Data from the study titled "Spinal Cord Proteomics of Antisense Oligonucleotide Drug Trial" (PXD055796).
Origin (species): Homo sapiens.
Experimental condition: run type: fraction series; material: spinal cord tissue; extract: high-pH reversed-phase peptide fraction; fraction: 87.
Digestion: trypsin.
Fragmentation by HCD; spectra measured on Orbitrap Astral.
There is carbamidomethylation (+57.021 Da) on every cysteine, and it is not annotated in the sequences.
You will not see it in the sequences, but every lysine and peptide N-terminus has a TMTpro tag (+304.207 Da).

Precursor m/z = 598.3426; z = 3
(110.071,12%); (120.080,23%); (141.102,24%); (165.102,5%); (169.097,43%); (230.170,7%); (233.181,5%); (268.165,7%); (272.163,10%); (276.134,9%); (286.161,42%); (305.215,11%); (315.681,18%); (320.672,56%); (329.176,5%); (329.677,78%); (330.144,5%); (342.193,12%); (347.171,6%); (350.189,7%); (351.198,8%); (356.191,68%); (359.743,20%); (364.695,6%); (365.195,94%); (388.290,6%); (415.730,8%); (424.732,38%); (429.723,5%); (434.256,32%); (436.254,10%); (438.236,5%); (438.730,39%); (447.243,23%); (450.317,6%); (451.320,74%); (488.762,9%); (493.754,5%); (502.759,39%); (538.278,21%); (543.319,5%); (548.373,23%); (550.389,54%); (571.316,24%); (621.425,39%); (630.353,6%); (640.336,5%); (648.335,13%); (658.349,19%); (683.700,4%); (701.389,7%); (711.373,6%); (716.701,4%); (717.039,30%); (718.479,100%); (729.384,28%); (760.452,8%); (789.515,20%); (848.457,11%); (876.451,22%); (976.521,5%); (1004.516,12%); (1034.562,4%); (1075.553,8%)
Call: EHSAFQAPAVK
Conf.: 99%
Modifications: only the fixed ones; Theoretical neutral mass: 1792.0129 Da; Error: -3.8 ppm; Explained intensity: 79%; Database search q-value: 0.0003; Protein match: Translocating chain-associated membrane protein 1 (TRAM1, Q15629); Organism: Homo sapiens; Order not shown by the fragments: none
Assignments:
110.071: H immonium
120.080: F immonium
141.102: AP-CO internal
169.097: AP internal
268.165: PAV internal
276.134: FQ internal
286.161: b2²⁺
305.215: intact tag
320.672: b3-H2O²⁺
329.677: b3²⁺
347.171: AFQ internal
356.191: b4-H2O²⁺
359.743: y4²⁺
365.195: b4²⁺
429.723: b5-H2O²⁺
434.256: b1
438.730: b5²⁺
451.320: y1
493.754: b6-H2O²⁺
502.759: b6²⁺
538.278: b7²⁺
543.319: a2
550.389: y2
571.316: b2
621.425: y3
630.353: a3
640.336: b3-H2O
658.349: b3
701.389: a4
711.373: b4-H2O
718.479: y4
729.384: b4
789.515: y5
848.457: a5
876.451: b5
976.521: a6
1004.516: b6
1075.553: b7